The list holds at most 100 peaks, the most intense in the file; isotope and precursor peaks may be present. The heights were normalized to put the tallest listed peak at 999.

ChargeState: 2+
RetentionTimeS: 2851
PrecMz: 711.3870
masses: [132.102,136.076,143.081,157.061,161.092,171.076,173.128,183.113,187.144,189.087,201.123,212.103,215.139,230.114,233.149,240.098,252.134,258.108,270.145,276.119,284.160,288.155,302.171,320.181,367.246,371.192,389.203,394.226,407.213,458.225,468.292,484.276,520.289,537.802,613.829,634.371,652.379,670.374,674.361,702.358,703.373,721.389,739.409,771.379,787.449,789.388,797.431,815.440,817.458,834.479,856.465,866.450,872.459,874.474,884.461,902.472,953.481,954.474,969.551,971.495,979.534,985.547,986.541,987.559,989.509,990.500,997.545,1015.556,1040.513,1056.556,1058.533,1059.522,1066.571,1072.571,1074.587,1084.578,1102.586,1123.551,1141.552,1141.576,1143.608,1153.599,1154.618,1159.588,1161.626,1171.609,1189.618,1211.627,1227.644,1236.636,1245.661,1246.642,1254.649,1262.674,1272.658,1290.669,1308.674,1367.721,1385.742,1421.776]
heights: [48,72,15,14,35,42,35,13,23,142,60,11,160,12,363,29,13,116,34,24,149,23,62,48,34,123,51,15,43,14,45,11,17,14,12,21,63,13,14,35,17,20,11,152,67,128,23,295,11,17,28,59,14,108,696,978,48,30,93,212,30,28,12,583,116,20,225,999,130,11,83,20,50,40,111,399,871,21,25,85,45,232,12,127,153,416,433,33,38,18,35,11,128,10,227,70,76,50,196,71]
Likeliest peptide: LPRTPSYSISSTL, probability 99%
Formula: C63H104N16O21
Monoisotopic mass: 1420.7562 Da
Mass error: +2.3 ppm
Explained intensity: 74%
Bonds covered: 11 of 12
Species: Homo sapiens
Matched peaks: y1 = 132.102; y2 = 233.149; y3 = 320.181; y4 = 407.213; y11 = 1211.627; y12 = 1308.674; b3 = 367.246; b4 = 468.292; b6 = 652.379; b7 = 815.440; b8 = 902.472; b9 = 1015.556; b10 = 1102.586; b11 = 1189.618; b12 = 1290.669; y2-H2O = 215.139; y3-H2O = 302.171; y4-H2O = 389.203; b6-H2O = 634.371; b7-H2O = 797.431; b8-H2O = 884.461; b9-H2O = 997.545; b10-H2O = 1084.578; b11-H2O = 1171.609; b12-H2O = 1272.658; a7 = 787.449; a8 = 874.474; a9 = 987.559; a10 = 1074.587; a11 = 1161.626; a12 = 1262.674; internal ST-CO = 161.092; internal ST-H2O = 171.076; internal SI-CO = 173.128; internal SI-H2O = 183.113; internal ST = 189.087; internal SI = 201.123; internal SST-H2O = 258.108; internal SIS-H2O = 270.145; internal SST = 276.119; internal SIS = 288.155; internal PRTPSY = 702.358; Imm-Y = 136.076

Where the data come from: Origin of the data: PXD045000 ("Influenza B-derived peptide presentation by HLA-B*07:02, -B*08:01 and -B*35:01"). In terms of species, the sample is from Homo sapiens. The sample: strain: C1R.B*07:02; material: B-lymphoblastoid cells; genotype: transfected with HLA-B*07:02; treatment: uninfected; extract: HLA class I peptides immunopurified with W6/32 antibody; fraction: pool 9. Which protease was used? None; the peptides were measured undigested. The instrument in this experiment was Q Exactive.